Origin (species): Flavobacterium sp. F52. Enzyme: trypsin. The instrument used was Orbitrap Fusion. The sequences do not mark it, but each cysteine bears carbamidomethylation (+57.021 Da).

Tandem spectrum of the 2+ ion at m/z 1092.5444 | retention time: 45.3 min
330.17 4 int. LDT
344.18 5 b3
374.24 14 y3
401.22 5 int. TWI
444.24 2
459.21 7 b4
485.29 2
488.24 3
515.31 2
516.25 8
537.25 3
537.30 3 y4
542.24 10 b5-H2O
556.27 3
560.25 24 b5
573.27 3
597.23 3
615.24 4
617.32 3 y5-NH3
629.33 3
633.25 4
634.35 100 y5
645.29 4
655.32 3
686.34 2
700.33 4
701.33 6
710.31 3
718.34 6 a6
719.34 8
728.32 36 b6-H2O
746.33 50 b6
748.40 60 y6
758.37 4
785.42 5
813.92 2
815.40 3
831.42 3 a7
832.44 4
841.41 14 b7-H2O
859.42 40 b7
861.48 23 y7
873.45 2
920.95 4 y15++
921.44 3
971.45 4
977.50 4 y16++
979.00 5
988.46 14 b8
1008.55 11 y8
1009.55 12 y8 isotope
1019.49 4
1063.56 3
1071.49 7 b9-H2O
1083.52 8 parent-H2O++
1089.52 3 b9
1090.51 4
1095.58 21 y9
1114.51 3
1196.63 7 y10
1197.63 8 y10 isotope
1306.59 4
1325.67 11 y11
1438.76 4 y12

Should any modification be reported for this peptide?
No reportable modification.

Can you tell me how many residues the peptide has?
The peptide has 18 residues.

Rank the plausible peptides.
TELDTWIETSFLNPYNIK, 99%

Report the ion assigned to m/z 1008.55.
What appears at m/z 1008.55 is y8, namely the last 8 residues (FLNPYNIK), charge 1+.

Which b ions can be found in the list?
b3, b4, b5, b6, b7, b8 and b9.